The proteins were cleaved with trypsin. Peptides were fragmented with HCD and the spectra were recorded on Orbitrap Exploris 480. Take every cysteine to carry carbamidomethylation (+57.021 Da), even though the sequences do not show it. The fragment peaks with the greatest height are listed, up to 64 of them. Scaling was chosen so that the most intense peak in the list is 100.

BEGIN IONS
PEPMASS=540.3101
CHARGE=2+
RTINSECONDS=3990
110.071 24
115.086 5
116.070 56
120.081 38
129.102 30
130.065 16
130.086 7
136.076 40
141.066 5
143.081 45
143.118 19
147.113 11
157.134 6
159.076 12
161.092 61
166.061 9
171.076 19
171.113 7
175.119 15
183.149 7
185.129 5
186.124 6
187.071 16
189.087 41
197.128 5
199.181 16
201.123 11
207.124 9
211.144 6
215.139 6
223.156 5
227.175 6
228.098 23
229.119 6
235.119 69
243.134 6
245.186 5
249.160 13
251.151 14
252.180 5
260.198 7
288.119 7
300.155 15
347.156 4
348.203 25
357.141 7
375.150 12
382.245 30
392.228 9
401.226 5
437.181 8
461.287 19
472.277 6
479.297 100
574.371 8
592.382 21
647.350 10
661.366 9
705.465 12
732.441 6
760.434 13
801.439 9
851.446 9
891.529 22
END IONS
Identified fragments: {"245.19": "y2", "382.25": "y3", "479.30": "y4", "592.38": "y5", "705.47": "y6", "891.53": "y8", "189.09": "b2", "375.15": "b4", "227.18": "y2-H2O", "461.29": "y4-H2O", "171.08": "b2-H2O", "228.10": "b3-H2O", "357.14": "b4-H2O", "161.09": "a2", "347.16": "a4", "288.12": "internal TGE", "300.16": "internal GEI", "348.20": "internal LPH", "110.07": "immonium H"}
Ranking:
1. STGEILPHLL [very strong]
Chemical formula: C49H82N12O15
Monoisotopic mass: 1078.6023 Da
Share of listed intensity explained: 42%
Backbone bonds with an ion: 6 of 9
Precursor neutral mass: 1078.606 Da
Termini: one end was not made by the enzyme
Stretches of unproven order: S1-T2, G3-E4